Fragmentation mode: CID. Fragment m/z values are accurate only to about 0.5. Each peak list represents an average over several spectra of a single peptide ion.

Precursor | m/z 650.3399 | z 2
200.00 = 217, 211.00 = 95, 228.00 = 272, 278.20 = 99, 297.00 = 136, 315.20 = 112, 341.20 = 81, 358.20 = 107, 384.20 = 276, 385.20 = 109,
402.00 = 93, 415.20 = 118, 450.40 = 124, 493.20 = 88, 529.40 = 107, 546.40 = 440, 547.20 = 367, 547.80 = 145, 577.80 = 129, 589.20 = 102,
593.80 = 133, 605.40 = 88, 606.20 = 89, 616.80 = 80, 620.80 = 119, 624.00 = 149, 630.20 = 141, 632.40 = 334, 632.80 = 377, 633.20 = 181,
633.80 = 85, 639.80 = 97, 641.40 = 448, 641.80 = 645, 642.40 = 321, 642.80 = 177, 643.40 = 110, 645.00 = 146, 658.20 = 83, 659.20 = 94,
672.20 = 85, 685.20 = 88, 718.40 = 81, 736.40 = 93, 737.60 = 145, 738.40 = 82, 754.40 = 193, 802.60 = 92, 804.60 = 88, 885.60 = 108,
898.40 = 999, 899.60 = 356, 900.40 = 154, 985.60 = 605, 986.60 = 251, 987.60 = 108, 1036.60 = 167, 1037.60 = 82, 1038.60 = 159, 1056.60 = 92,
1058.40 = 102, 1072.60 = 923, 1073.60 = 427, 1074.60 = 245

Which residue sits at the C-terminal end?
It is lysine (K).

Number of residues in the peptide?
Residues: 13.

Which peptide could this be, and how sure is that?
NLSSPAAIMGNPK [0.99]

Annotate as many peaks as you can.
228.00 b2; 315.20 b3; 341.20 y3-NH3; 358.20 y3; 384.20 b4-H2O; 415.20 y4; 529.40 y5-NH3; 546.40 y5; 641.80 precursor-H2O(2+); 736.40 b8-H2O; 754.40 b8; 885.60 b9; 898.40 y9; 899.60 y9 M+1; 985.60 y10; 986.60 y10 M+1; 1038.60 b11-H2O; 1056.60 b11; 1072.60 y11; 1073.60 y11 M+1

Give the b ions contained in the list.
b2, b3, b8, b9 and b11.